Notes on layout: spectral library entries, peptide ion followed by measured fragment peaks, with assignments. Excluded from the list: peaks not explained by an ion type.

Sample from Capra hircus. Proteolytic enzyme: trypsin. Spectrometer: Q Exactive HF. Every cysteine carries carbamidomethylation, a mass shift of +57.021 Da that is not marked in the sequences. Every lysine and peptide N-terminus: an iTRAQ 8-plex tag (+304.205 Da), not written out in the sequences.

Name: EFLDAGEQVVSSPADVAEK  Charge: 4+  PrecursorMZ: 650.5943
[101.07,35%] = Imm-Q
[102.05,45%] = Imm-E
[129.07,11%] = int(AG)
[157.10,9%] = int(SP-CO)
[159.08,11%] = int(DA-CO)
[169.10,27%] = int(PA)
[171.11,7%] = int(VA)
[171.15,8%] = int(VV-CO)
[173.09,11%] = int(AE-CO)
[185.09,7%] = int(SP)
[187.07,41%] = int(DA)
[187.11,13%] = int(VS)
[199.14,6%] = int(VV)
[200.14,12%] = int(QV-CO)
[201.09,9%] = int(AE)
[228.14,10%] = int(QV)
[229.12,7%] = int(LD)
[238.12,8%] = int(SPA-H2O)
[240.10,13%] = int(EQ-H2O)
[244.09,5%] = int(DAG)
[256.13,12%] = int(SPA)
[258.11,15%] = int(EQ)
[284.12,100%] = int(PAD)
[286.14,4%] = int(ADV)
[315.13,13%] = int(GEQ)
[371.16,21%] = int(SPAD)
[376.19,7%] = int(FLD)
[383.19,11%] = int(PADV)
[406.26,6%] = a1
[434.25,76%] = b1
[451.31,94%] = y1
[517.29,10%] = y7²⁺
[553.32,13%] = a2
[562.35,18%] = y2-H2O
[563.31,5%] = b2-H2O
[580.36,54%] = y2
[581.32,59%] = b2
[666.40,5%] = a3
[694.40,34%] = b3
[750.47,13%] = y4
[809.43,91%] = b4
[852.47,5%] = a5
[865.49,13%] = y5
[880.47,45%] = b5
[919.49,6%] = b6-H2O
[936.52,9%] = y6
[937.49,53%] = b6
[1033.57,15%] = y7
[1066.53,40%] = b7
[1083.56,5%] = y18²⁺
[1194.59,38%] = b8
[1293.66,11%] = b9
Conf.: confident

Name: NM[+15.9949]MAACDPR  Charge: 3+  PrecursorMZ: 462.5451
[104.05,17%] = Imm-M
[112.09,2%] = Imm-R-NH3
[133.04,3%] = Imm-C(cam)
[143.08,2%] = int(AA)
[158.09,4%] = y1-NH3
[175.12,26%] = y1
[203.09,2%] = int(MA)
[254.16,4%] = y2-H2O
[255.15,13%] = y2-NH3
[272.17,100%] = y2
[276.06,2%] = int(CD)
[347.10,1%] = int(ACD)
[370.17,1%] = y3-NH3
[391.26,2%] = a1
[419.25,52%] = b1
[502.29,7%] = b2-CH4SO
[547.23,1%] = y4
[566.29,18%] = b2
[618.27,5%] = y5
[669.33,1%] = a3
[689.30,5%] = y6
[697.33,3%] = b3
Conf.: confident

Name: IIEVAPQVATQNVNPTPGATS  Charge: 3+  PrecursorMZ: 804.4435
[101.07,10%] = Imm-Q
[102.06,4%] = Imm-E
[106.05,3%] = y1
[127.09,7%] = int(PG-CO)
[155.08,43%] = int(PG)
[169.10,3%] = int(AP)
[171.11,12%] = int(VA)
[173.09,10%] = int(AT)
[181.10,3%] = int(PT-H2O)
[184.11,2%] = int(NP-CO)
[186.12,6%] = int(NV-CO)
[189.09,8%] = y2-H2O
[198.12,13%] = int(PQ-CO)
[199.11,8%] = int(PT)
[207.10,20%] = y2
[212.10,12%] = int(NP)
[214.12,8%] = int(NV)
[226.12,93%] = int(PQ)
[230.11,13%] = int(TQ)
[243.11,5%] = int(QN)
[256.13,2%] = int(TPG)
[260.12,5%] = y3-H2O
[297.16,6%] = int(APQ)
[299.17,6%] = int(QVA)
[313.15,4%] = int(NPT)
[317.14,7%] = y4-H2O
[325.19,17%] = int(PQV)
[327.17,18%] = int(TPGA)
[342.18,3%] = int(QNV)
[344.15,6%] = int(TQN)
[353.18,2%] = int(PTPG)
[390.30,9%] = a1
[396.22,7%] = int(VAPQ)
[414.20,18%] = y5-H2O
[418.29,54%] = b1
[432.21,52%] = y5
[443.23,3%] = int(TQNV)
[503.38,3%] = a2
[531.38,25%] = b2
[612.30,3%] = y7-H2O
[625.33,2%] = int(PQVATQ)
[630.31,3%] = y7
[632.42,6%] = a3
[660.42,68%] = b3
[731.49,5%] = a4
[759.49,53%] = b4
[802.53,3%] = a5
[812.50,2%] = b5-H2O
[830.52,100%] = b5
[1055.64,26%] = b7
[1154.70,7%] = b8
[1225.73,4%] = b9
Conf.: confident